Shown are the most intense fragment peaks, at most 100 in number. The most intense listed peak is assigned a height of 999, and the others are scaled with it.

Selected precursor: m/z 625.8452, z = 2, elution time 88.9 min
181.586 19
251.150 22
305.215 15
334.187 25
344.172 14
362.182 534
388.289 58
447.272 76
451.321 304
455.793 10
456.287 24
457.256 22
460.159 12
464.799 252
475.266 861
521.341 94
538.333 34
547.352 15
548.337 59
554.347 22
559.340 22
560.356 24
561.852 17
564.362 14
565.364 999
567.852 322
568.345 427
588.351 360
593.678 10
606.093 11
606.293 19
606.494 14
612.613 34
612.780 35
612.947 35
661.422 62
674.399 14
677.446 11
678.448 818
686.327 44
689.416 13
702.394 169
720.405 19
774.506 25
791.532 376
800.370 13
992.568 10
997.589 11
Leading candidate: [Acetyl]-S[Phospho]IHLLNK[TMTpro]
ID confidence: strong
Runners-up: [Acetyl]-S[Phospho]IHILNK[TMTpro] - very weak
Mass alone cannot separate the I and L versions.
Precursor error: +0.2 ppm
Intensity explained: 79%
Backbone bonds with an ion: 6 of 6
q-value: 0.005
Ions assigned (best match): 565.364 is y2; 475.266 is b4-H3PO4; 678.448 is y3; 362.182 is b3-H3PO4; 791.532 is y4; 588.351 is b5-H3PO4; 451.321 is y1; 464.799 is y5^2+; 702.394 is b6-H3PO4; 521.341 is y6^2+; 661.422 is y3-NH3; 548.337 is y2-NH3; 686.327 is b5; 774.506 is y4-NH3; 456.287 is y5-NH3^2+; 251.150 is internal IH; 305.215 is intact tag; 547.352 is y2-H2O; 800.370 is b6; 460.159 is b3

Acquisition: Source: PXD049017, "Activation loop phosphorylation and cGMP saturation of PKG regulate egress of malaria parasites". The sample under study is from Plasmodium falciparum 3D7. Sample conditions: strain: 3D7; material: schizonts; treatment: compound 2 for 2 h then washout for 15 min; extract: phosphopeptides (SMOAC TiO2 and Fe-NTA), high pH reversed-phase fraction; tmt mix: PKG-GFP control, pkg T695A and pkg T695E lines (rapamycin treated), 3 biological x 2 technical replicates; fraction: 4. Cleavage enzyme: trypsin. Spectra from Orbitrap Eclipse, fragmentation method CID.